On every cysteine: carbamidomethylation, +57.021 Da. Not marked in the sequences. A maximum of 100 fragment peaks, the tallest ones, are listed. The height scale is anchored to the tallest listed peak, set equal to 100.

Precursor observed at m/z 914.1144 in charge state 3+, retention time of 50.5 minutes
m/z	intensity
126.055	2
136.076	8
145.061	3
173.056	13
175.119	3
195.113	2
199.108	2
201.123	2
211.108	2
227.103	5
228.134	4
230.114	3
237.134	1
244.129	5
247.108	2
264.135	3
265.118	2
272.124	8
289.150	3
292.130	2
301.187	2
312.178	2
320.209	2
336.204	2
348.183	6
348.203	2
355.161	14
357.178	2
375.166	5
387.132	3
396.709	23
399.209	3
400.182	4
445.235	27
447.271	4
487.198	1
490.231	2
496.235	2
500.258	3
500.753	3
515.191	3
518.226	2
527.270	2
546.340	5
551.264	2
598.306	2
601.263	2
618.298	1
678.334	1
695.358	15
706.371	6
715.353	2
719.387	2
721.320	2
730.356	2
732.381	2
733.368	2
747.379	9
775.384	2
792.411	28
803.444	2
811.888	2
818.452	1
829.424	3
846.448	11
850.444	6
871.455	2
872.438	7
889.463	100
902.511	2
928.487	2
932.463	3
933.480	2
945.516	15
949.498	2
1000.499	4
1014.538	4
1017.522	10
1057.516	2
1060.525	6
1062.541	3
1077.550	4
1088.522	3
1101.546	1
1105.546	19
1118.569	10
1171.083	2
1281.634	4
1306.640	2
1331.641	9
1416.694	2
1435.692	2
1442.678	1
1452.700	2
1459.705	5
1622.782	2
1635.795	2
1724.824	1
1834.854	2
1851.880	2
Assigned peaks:
175.119: y1 +R
312.178: y2 +H
399.209: y3 +S
527.270: y4 +Q
264.135: y4²⁺
598.306: y5 +A
695.358: y6 +P
348.183: y6²⁺
792.411: y7 +P
396.709: y7²⁺
889.463: y8 +P
445.235: y8²⁺
1017.522: y9 +Q
1118.569: y10 +T
1281.634: y11 +Y
1635.795: y14 +PEQ
1171.083: y20²⁺
173.056: b1 +[Carbamyl]-E
272.124: b2 +V
400.182: b3 +Q
747.379: b6 +PLH
846.448: b7 +V
945.516: b8 +V
1105.546: b9 +C
1331.641: b11 +PE
1459.705: b12 +Q
730.356: b12²⁺
811.888: b13²⁺ +Y
1851.880: b15 +TQ
678.334: y6-NH3
775.384: y7-NH3
871.455: y8-H2O
872.438: y8-NH3
1000.499: y9-NH3
500.258: y9-H2O²⁺
500.753: y9-NH3²⁺
1101.546: y10-NH3
829.424: b7-NH3
928.487: b8-NH3
1088.522: b9-NH3
1442.678: b12-NH3
1834.854: b15-NH3
145.061: a1
244.129: a2
719.387: a6
818.452: a7
1077.550: a9
195.113: internal PP
199.108: internal PE-CO
227.103: internal PE
228.134: internal VQ
230.114: internal TQ
237.134: internal HV
247.108: internal YT-H2O
265.118: internal YT
292.130: internal QY
336.204: internal HVV
348.203: internal PLH
355.161: internal PEQ
387.132: internal CPE
447.271: internal PLHV
490.231: internal YTQP
496.235: internal HVVC
515.191: internal CPEQ
518.226: internal PEQY
546.340: internal PLHVV
618.298: internal PPAQSH
706.371: internal PLHVVC
136.076: Y immonium
Proposed peptide: [Carbamyl]-EVQPLHVVCPEQYTQPPPAQSHR
P(correct): 99%
Competing matches: none found
Chemical formula: C119H182N36O37S
Precursor mass error: +1.0 ppm
Cleavages seen: 19 of 22
Source protein: Integrator complex subunit 9 (INTS9, Q9NV88)
Position in protein: 463-485

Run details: The sample was taken from Homo sapiens. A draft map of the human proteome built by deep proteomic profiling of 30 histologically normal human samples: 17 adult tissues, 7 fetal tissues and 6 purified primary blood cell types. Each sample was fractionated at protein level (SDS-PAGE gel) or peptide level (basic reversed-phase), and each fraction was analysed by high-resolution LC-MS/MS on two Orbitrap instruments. Recorded for this sample: clinical group: histologically normal; time: adult; material: CD4+ T cells; extract: basic reversed-phase peptide fractionation; method: basic reversed-phase fractionation, LTQ Orbitrap Elite; fraction: 07. The proteins were cleaved with trypsin. Ion dissociation was performed by HCD.